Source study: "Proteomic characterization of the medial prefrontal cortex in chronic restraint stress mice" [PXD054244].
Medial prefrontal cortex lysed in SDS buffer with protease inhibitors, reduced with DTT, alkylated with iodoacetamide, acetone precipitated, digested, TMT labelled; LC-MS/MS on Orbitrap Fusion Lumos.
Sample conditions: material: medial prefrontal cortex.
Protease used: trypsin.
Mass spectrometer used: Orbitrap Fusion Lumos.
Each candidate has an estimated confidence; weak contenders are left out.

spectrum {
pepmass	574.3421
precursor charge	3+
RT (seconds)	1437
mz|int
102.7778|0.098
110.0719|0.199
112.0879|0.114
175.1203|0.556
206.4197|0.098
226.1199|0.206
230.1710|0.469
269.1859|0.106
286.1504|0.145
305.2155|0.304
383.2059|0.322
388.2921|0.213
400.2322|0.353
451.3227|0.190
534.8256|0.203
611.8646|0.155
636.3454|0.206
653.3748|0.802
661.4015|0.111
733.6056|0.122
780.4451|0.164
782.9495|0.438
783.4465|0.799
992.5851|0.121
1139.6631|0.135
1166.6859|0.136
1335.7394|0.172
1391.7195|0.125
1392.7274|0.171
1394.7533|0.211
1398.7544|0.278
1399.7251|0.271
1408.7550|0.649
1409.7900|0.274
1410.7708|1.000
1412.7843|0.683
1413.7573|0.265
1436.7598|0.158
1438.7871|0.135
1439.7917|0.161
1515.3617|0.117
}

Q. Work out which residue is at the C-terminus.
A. Arginine (R)

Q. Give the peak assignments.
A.
112.0879,R-NH3 immonium
175.1203,y1
286.1504,y2-NH3
305.2155,tag ion
383.2059,y3-NH3
400.2322,y3
534.8256,b4++
611.8646,b6++
636.3454,b3
653.3748,y6
661.4015,b7++

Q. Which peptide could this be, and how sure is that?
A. (+304.21)-AEMK(+304.21)PGVPQR (99%)